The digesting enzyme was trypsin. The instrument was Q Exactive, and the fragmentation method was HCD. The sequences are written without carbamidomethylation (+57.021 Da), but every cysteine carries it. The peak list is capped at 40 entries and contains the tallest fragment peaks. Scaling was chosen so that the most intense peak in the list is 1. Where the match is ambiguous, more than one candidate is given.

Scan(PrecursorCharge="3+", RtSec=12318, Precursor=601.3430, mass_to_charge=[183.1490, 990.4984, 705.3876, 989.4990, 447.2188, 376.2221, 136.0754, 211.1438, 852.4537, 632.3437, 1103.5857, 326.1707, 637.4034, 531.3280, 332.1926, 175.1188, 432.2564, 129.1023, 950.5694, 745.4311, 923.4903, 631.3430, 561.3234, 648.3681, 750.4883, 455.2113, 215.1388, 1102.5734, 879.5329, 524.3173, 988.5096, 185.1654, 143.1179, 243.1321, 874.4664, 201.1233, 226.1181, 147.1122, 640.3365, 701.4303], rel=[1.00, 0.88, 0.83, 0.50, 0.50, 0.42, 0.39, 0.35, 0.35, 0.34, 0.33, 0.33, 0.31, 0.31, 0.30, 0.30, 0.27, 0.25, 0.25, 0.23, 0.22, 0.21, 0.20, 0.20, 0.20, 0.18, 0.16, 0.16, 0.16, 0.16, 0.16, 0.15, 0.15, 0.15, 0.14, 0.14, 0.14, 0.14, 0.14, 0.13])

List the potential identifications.
1. KNIPALLEAFGSSSVLR, confident

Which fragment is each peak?
175.1188 (y(1) +R), 648.3681 (y(6)), 705.3876 (y(7) +G), 852.4537 (y(8) +F), 923.4903 (y(9) +A), 524.3173 (b(5)), 637.4034 (b(6) +L), 750.4883 (b(7) +L), 879.5329 (b(8) +E), 950.5694 (b(9) +A), 631.3430 (y(6)-NH3), 226.1181 (b(2)-NH3)

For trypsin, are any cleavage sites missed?
After K1; 1 in total.

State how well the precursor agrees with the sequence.
The calculated m/z equals 601.3439; accordingly, the error equals -1.4 ppm.